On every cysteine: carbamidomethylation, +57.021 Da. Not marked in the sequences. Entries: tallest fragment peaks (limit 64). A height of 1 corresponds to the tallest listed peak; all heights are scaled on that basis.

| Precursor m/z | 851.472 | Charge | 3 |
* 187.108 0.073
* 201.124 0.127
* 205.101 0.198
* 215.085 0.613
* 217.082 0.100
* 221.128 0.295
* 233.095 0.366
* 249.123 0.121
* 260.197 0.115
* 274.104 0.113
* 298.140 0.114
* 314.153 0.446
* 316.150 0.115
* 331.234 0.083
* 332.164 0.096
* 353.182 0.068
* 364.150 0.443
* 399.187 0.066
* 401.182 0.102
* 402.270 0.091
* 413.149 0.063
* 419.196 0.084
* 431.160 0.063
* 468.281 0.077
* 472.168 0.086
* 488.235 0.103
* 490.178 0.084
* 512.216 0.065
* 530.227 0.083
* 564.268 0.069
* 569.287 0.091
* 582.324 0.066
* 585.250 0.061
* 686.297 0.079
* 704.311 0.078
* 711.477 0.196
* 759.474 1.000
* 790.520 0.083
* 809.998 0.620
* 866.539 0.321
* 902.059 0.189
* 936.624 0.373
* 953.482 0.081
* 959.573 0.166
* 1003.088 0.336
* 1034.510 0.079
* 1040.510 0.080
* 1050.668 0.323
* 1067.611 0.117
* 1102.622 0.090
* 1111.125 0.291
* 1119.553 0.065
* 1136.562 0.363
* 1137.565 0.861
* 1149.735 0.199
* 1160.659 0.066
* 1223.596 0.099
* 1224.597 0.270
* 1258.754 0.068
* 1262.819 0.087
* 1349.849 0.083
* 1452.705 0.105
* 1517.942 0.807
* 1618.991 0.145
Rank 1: MTVSESDALTPASLVNPKPLVAAIK - 0.99
PTMs: none | Formula: C113H194N28O36S | Monoisotopic mass: 2551.3931 Da | Source protein: DNA-directed RNA polymerase subunit beta (rpoB, P77965) | Residues: 333-357 | Protein's organism: Synechocystis sp.
Peak labels: 187.108 is internal VS; 201.124 is internal TV; 205.101 is a(2); 215.085 is b(2)-H2O; 217.082 is internal SE; 233.095 is b(2); 260.197 is y(2); 274.104 is internal SDA; 298.140 is internal VSE-H2O; 314.153 is b(3)-H2O; 316.150 is internal VSE; 331.234 is y(3); 332.164 is b(3); 401.182 is b(4)-H2O; 402.270 is y(4); 419.196 is b(4); 468.281 is internal PASLV; 530.227 is b(5)-H2O; 582.324 is internal PASLVN; 711.477 is y(7); 759.474 is y(15)++; 809.998 is y(16)++; 866.539 is y(17)++; 902.059 is y(18)++; 936.624 is y(9); 959.573 is y(19)++; 1003.088 is y(20)++; 1050.668 is y(10); 1067.611 is y(21)++; 1102.622 is y(22)-NH3++; 1111.125 is y(22)++; 1149.735 is y(11); 1160.659 is y(23)++; 1262.819 is y(12); 1349.849 is y(13); 1517.942 is y(15); 1618.991 is y(16)

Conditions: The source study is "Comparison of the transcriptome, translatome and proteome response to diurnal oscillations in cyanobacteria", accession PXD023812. Species: Synechocystis sp. PCC 6803 substr. GT-I. Conditions of this sample: strain: PCC 6803 substrain GT-I; material: cells; medium: BG-11; setting: turbidostat photobioreactor, artificial day-night light regime, 7% CO2. Proteins were proteolysed with trypsin. The measurements used Q Exactive HF as the mass spectrometer and HCD for fragmentation.